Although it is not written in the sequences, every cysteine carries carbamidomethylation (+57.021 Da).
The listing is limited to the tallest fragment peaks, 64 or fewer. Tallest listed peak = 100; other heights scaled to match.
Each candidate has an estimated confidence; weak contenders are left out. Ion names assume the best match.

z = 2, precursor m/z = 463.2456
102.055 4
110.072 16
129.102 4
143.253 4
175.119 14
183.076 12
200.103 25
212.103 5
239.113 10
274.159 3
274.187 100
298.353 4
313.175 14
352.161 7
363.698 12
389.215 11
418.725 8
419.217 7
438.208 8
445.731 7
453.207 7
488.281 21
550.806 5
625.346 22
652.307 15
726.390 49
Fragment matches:
* 110.072 = immonium H
* 175.119 = y1+
* 183.076 = b2-NH3+
* 200.103 = b2+
* 239.113 = int(TH)
* 274.187 = y2+
* 313.175 = y5++
* 352.161 = int(HVD)
* 363.698 = y6++
* 389.215 = y3+
* 418.725 = y7-H2O++
* 419.217 = y7-NH3++
* 438.208 = b4+
* 453.207 = int(THVD)
* 488.281 = y4+
* 625.346 = y5+
* 652.307 = b6+
* 726.390 = y6+
Peptide: AQTHVDVR
How sure: 0.99
Modified residues: none
Chemical formula: C38H64N14O13
Calculated monoisotopic mass: 924.4777 Da
Precursor mass error: -1.2 ppm
Bonds covered: 6 of 7
Measured neutral mass: 924.477 Da
Order not fixed by the main ion series: A1-Q2

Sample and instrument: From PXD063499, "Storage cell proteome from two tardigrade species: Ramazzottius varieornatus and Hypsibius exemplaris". Species in the dataset: Ramazzottius varieornatus and Hypsibius exemplaris. Conditions of this sample: material: storage cells; treatment: starved 48 h. Peptides were generated by digestion with trypsin. Instrument = Orbitrap Exploris 480; fragmentation = HCD.